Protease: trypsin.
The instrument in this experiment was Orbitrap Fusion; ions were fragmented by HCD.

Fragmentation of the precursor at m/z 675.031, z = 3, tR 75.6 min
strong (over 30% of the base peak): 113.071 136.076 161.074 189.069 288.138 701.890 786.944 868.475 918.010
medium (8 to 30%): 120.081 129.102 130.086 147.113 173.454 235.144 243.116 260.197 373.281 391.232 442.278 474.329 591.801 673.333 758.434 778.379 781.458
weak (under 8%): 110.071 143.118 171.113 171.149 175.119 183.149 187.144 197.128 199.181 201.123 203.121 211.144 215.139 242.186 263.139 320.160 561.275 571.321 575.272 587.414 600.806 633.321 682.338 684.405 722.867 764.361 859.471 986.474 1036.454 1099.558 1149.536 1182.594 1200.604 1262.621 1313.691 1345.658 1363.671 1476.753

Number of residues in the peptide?
A total of 18 residues.

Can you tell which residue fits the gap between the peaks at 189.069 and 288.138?
Peak-to-peak difference 99.069; matches valine (V), residue mass 99.068.

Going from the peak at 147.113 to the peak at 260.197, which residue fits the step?
Difference 113.084, in line with leucine or isoleucine (L/I) (residue mass 113.084).

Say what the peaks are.
y15(2+) = 868.475, y14(2+) = 786.944, b2 = 189.069, a2 = 161.074, imm. Y = 136.076, y16(2+) = 918.010, b3 = 288.138, y12(2+) = 701.890, y2 = 260.197, y1 = 147.113, y1-H2O = 129.102, VY-CO internal = 235.144, y4 = 474.329, y13(2+) = 758.434, y1-NH3 = 130.086, y3 = 373.281, LT internal = 215.139, GI-CO internal = 143.118, VY internal = 263.139, y5 = 587.414, VYG internal = 320.160, y2-H2O = 242.186, GI internal = 171.113, y3(2+) = 187.144, y15-H2O(2+) = 859.471, LT-H2O internal = 197.128

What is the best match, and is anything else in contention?
GMVYGIGMRDENILTILK, 99%

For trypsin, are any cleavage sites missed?
Yes, 1; the enzyme did not cut after R9.

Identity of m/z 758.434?
m/z 758.434 is identified as y13(2+), representing the last 13 residues (IGMRDENILTILK), charge 2+.

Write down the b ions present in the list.
b2 and b3.

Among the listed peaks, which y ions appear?
y1, y2, y3, y4, y5, y12, y13, y14, y15 and y16.